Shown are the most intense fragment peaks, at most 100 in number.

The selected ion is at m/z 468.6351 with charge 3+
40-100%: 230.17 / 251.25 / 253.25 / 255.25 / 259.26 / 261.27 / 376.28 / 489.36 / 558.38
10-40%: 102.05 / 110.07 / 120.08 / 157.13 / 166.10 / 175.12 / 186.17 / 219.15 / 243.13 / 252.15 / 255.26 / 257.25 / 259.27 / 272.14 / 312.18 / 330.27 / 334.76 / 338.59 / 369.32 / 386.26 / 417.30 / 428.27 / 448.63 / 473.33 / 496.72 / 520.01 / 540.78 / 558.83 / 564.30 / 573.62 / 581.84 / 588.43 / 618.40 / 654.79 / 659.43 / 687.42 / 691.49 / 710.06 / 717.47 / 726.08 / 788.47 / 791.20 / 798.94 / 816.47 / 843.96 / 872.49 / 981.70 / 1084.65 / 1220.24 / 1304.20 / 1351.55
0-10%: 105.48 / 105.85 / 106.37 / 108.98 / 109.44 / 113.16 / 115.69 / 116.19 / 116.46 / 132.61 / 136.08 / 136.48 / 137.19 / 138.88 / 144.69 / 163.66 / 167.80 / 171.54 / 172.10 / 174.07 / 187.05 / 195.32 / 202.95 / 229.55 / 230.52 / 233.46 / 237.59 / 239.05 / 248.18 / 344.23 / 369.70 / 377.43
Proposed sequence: SK(+229.16)LEEVLK(+229.16)
Estimated probability: 98%
Molecular formula: C58[13C]8H116N12[15N]2O18
Error: +2.4 ppm
Order not shown by the fragments: S1-L3
Ion assignments: 376.28 is y1; 489.36 is y2; 588.43 is y3; 717.47 is y4; 558.38 is b3; 687.42 is b4; 816.47 is b5; 417.30 is a2; 659.43 is a4; 788.47 is a5; 102.05 is imm E; 230.17 is whole tag

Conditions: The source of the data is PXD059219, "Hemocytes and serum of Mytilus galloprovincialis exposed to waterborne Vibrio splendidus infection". In terms of species, the sample is from Mytilus galloprovincialis. Mediterranean mussels were challenged with waterborne Vibrio splendidus for 24 hours and hemolymph proteomes were compared with unchallenged controls. Hemocytes and serum were analysed separately, each as a TMT 10-plex of 5 control and 5 infected pools, fractionated into 8 high-pH fractions. The sample: run type: fraction series; material: hemocytes; tmt mix: 5 control and 5 Vibrio splendidus infected pools; fraction: high pH fraction 4. Protein cleavage by trypsin. The mass spectrometer used for acquisition was LTQ Orbitrap Elite.